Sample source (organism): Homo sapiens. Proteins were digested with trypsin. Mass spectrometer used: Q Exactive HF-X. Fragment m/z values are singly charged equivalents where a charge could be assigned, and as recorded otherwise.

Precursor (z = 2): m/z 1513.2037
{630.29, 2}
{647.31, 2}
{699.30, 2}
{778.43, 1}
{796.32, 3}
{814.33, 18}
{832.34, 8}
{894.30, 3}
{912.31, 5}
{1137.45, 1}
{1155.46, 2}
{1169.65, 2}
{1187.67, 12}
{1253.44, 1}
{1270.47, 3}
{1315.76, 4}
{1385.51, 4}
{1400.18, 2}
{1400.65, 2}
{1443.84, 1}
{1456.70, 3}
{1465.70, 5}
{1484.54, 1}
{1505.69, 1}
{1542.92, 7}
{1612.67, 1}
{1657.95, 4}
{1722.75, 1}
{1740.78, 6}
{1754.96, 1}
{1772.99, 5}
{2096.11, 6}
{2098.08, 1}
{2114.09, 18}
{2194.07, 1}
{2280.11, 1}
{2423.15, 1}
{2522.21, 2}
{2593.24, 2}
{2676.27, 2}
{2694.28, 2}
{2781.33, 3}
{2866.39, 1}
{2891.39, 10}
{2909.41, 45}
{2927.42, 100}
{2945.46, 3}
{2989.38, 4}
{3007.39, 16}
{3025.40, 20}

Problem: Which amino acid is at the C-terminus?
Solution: Lysine, i.e. K.

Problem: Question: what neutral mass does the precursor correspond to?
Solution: 3024.393 Da, obtained as 2 × (m/z − 1.00728).

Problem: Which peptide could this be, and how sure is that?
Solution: ESRQES[Phospho]DPEDDDVKKPALQSSVVATSK
Confidence: fairly confident
Other possibilities: ES[Phospho]RQESDPEDDDVKKPALQSSVVATSK [doubtful]
Too few site-determining ions to place the modification firmly.

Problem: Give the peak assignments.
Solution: b5 = 630.29 | b6-H3PO4 = 699.30 | y8 = 778.43 | b7-H3PO4 = 814.33 | b7-H2O = 894.30 | b7 = 912.31 | b10-H3PO4 = 1155.46 | y12-H2O = 1169.65 | y12 = 1187.67 | b10 = 1253.44 | b11-H3PO4 = 1270.47 | y13 = 1315.76 | b12-H3PO4 = 1385.51 | y15 = 1542.92 | b14-H3PO4 = 1612.67 | y16 = 1657.95 | b15-H3PO4 = 1740.78 | y17-H2O = 1754.96 | y17 = 1772.99 | y20-H2O = 2096.11 | y20 = 2114.09 | b22-H3PO4 = 2423.15 | b23-H3PO4 = 2522.21 | b24-H3PO4 = 2593.24 | b25-H3PO4 = 2694.28 | b26-H3PO4 = 2781.33 | precursor = 3025.40

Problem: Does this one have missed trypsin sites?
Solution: Missed sites: 2, after R3 and K14.

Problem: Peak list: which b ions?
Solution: b5, b7 and b10.

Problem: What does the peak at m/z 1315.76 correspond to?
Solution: It is y13 at m/z 1315.76: the last 13 residues (KPALQSSVVATSK), charge 1+.

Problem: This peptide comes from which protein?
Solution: Pinin (PNN, Q9H307), residues 95 to 121.